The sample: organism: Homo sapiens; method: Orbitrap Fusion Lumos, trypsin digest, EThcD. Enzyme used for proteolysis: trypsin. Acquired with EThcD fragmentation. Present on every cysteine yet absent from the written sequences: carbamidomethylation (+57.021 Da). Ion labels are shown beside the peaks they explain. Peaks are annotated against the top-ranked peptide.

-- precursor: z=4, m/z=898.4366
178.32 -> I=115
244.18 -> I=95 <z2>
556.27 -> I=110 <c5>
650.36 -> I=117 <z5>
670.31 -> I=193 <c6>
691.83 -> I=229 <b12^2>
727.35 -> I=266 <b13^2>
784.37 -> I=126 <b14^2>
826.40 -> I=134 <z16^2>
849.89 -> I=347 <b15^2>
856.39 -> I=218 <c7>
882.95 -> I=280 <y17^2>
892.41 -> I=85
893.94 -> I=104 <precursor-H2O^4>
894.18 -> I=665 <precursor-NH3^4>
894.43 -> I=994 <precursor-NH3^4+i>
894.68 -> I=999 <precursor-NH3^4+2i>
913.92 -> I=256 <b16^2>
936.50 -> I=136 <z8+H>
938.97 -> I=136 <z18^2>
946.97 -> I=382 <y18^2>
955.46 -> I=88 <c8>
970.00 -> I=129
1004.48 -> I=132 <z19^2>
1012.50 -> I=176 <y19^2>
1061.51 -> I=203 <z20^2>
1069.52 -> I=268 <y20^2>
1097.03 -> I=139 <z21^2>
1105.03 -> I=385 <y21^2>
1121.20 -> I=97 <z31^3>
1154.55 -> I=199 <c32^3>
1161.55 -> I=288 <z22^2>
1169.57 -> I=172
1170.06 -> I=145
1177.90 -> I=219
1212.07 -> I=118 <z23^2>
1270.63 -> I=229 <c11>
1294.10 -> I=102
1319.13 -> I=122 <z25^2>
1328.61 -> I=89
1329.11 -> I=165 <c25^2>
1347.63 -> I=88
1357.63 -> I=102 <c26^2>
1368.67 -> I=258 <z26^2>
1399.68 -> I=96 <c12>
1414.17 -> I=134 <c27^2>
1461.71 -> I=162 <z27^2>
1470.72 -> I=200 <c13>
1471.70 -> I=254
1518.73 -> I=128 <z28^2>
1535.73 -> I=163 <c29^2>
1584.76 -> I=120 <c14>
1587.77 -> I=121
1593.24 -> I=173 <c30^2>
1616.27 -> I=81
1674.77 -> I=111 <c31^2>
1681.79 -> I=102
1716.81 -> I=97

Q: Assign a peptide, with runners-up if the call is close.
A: NVMGHNWVLTTEANMQPVATDGMAAGIDKDYLK 0.99

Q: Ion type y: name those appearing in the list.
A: y17, y18, y19, y20 and y21.

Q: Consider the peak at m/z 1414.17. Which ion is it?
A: The signal at m/z 1414.17 corresponds to c27^2, namely the first 27 residues (NVMGHNWVLTTEANMQPVATDGMAAGI), charge 2+.

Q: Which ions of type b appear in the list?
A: b12, b13, b14, b15 and b16.